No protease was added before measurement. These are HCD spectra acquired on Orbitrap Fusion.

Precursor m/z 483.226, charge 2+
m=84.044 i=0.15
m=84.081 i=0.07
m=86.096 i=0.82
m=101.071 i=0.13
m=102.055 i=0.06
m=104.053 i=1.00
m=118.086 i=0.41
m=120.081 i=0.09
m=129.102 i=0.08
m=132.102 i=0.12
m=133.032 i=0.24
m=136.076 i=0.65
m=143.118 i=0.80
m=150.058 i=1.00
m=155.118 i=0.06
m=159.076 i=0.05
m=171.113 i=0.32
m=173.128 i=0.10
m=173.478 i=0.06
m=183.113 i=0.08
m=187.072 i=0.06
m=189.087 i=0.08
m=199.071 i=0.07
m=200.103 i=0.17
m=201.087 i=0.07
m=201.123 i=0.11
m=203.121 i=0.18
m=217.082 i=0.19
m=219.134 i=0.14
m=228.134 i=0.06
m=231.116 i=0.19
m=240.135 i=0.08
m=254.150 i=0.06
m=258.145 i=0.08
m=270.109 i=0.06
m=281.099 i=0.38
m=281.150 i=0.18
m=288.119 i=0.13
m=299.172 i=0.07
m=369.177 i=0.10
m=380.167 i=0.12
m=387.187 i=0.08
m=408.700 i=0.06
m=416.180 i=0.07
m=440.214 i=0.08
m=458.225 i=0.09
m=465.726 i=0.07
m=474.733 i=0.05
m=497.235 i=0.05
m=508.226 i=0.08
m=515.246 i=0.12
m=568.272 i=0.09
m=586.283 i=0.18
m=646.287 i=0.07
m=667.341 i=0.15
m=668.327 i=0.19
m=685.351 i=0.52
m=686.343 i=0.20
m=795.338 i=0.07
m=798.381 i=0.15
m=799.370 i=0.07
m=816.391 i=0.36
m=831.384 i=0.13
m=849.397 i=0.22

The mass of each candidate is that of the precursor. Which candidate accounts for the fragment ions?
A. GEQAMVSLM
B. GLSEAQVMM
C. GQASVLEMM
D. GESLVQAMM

Candidate B.

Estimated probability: 0.99
Assigned peaks:
  104.053 imm(M)
  150.058 y1
  86.096 imm(L/I)
  143.118 a2
  685.351 b7
  281.099 y2
  816.391 b8
  171.113 b2
  217.082 SE internal
  231.116 VM internal
  668.327 b7-NH3
  586.283 b6
  203.121 VM-CO internal
  200.103 AQ internal
  667.341 b7-H2O
  798.381 b8-H2O
  84.044 imm(E-H2O)
  288.119 SEA internal
  101.071 imm(Q)
  380.167 y3
  201.123 LS internal
  173.128 LS-CO internal
  369.177 b4-H2O
  458.225 b5
  568.272 b6-H2O
  440.214 b5-H2O
  183.113 LS-H2O internal
  189.087 SE-CO internal
  240.135 b3-H2O
  387.187 b4
  258.145 b3
  508.226 y4
  416.180 SEAQ internal
  201.087 EA internal
  299.172 AQV internal
  799.370 b8-NH3
  199.071 SE-H2O internal
  795.338 y7
  102.055 imm(E)
  228.134 QV internal
  270.109 SEA-H2O internal